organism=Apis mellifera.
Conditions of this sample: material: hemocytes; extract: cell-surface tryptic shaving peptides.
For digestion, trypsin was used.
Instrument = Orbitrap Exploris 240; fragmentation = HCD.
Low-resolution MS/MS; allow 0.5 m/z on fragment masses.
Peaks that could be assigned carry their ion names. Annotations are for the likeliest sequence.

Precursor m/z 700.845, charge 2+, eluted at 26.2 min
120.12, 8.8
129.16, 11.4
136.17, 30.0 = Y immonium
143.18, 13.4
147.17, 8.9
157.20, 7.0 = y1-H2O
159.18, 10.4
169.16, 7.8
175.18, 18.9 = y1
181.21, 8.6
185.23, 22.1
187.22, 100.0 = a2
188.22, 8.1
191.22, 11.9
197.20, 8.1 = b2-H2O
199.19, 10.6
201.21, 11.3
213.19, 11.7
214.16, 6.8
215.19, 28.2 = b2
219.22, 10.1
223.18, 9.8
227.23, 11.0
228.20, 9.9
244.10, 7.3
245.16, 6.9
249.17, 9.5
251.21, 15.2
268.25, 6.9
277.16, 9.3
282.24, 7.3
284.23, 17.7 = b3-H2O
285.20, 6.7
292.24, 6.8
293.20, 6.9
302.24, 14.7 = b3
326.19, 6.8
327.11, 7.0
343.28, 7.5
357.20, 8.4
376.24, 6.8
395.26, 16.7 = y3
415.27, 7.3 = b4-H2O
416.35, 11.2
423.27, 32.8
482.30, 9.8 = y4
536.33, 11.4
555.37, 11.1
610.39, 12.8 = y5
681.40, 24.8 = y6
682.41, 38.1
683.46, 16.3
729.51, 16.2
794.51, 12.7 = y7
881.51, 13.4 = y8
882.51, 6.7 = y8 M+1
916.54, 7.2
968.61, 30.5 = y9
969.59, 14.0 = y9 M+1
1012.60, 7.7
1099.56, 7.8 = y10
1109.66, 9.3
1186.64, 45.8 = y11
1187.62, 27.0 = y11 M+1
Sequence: TISMSSIAQSGYR 0.99
Molecular formula: C58H97N17O21S
Backbone bonds with an ion: 10 of 12
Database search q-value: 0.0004
Source protein: Mitochondrial import receptor subunit TOM40 homolog 1 (408284, A0A7M7R299)
Residues: 86-98
Observed mass: 1399.675 Da
Specificity: one end was not made by the enzyme
Order taken from the database: T1-I2, G11-Y12